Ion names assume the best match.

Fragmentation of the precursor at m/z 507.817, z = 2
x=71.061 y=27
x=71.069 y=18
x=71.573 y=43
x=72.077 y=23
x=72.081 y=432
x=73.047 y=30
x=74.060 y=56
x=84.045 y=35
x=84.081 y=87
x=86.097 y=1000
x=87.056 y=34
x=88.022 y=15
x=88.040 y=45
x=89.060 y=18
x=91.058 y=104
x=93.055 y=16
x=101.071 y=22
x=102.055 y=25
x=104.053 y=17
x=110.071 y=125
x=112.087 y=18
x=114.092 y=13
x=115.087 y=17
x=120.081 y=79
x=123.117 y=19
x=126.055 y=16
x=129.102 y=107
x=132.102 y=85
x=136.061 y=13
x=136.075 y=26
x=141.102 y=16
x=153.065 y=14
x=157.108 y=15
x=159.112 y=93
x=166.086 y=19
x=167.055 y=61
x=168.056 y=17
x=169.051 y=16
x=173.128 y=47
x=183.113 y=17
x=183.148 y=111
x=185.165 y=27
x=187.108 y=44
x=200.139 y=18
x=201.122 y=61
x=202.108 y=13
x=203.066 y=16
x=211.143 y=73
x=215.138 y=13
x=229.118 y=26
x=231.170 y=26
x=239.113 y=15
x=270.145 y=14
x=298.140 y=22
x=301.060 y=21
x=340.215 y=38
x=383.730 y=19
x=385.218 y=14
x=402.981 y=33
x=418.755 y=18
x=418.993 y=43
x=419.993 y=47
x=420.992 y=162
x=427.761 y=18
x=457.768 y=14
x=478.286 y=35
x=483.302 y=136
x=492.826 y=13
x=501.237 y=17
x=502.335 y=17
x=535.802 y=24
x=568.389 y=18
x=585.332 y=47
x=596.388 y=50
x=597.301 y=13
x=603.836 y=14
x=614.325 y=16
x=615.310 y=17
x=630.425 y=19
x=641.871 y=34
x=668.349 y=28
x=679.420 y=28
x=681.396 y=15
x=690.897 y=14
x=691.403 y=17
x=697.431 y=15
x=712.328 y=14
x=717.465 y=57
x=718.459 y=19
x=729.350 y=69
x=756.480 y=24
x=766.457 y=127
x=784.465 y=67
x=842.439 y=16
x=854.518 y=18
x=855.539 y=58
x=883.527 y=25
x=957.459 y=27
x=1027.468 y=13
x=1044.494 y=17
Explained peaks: 72.081 (imm. V) | 74.060 (imm. T) | 86.097 (imm. L/I) | 87.056 (imm. N) | 112.087 (imm. R-NH3) | 114.092 (y1-H2O) | 132.102 (y1) | 159.112 (int SV-CO) | 187.108 (int SV) | 215.138 (int IT) | 231.170 (y2) | 340.215 (b6-H2O^2+) | 383.730 (b7-H2O^2+) | 483.302 (b4) | 568.389 (a5) | 596.388 (b5) | 679.420 (b6-H2O) | 697.431 (b6) | 766.457 (b7-H2O) | 784.465 (b7) | 855.539 (a8) | 883.527 (b8)
Leading candidate: RVINITSVL
P(correct): 95%
Elemental formula: C45H83N13O13
Source protein: Retinol dehydrogenase 5 (RDH5, Q92781)
Residues: 157-165

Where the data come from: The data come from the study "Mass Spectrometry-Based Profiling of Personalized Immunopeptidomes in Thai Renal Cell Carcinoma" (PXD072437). The sample material stems from Homo sapiens. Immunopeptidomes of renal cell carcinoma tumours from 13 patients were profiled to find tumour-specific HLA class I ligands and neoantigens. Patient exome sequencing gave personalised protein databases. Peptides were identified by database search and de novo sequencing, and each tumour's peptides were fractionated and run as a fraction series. Sample conditions: material: kidney tumour tissue; clinical group: renal cell carcinoma; extract: HLA class I immunopeptides (W6/32 immunoprecipitation); fraction: 7. Data were acquired on peptides that had not been treated with a protease. Mass spectrometer used: Q Exactive HF.